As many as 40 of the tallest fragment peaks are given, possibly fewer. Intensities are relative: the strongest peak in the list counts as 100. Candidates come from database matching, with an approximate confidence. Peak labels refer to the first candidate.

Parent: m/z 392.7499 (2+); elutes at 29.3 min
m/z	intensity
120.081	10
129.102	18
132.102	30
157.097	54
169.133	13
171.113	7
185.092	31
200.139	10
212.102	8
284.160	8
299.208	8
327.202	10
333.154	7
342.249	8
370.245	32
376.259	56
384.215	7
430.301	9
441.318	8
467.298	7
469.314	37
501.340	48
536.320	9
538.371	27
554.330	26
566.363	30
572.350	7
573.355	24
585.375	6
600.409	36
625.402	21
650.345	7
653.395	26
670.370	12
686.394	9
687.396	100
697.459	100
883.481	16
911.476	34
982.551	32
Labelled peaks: 132.102: y1 +I, 430.301: y4 +KAV, 501.340: y5 +A, 600.409: y6 +V, 697.459: y7 +P, 185.092: b2 +SP, 284.160: b3 +V, 554.330: b6 +AKA, 653.395: b7 +V, 327.202: b7++, 536.320: b6-H2O, 157.097: a2, 625.402: a7, 171.113: internal-VA, 200.139: internal-AK, 299.208: internal-VAK, 370.245: internal-VAKA, 467.298: internal-PVAKA, 566.363: internal-PVAKAV
Best match: SPVAKAVI (0.99)
Modified residues: none
Precursor mass error: -0.2 ppm
Source protein: Monofunctional C1-tetrahydrofolate synthase, mitochondrial (MTHFD1L, Q6UB35)
Position in protein: 201-208
Measured neutral mass: 783.485 Da
Order not fixed by the main ion series: K5-A6

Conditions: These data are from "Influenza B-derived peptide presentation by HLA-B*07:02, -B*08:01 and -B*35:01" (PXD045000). Biological source: Homo sapiens. The sample: strain: C1R.B*07:02; material: B-lymphoblastoid cells; genotype: transfected with HLA-B*07:02; treatment: uninfected; extract: HLA class I peptides immunopurified with W6/32 antibody; fraction: pool 2. A protease was not used on the sample before the peptides were measured. The instrument used was Q Exactive.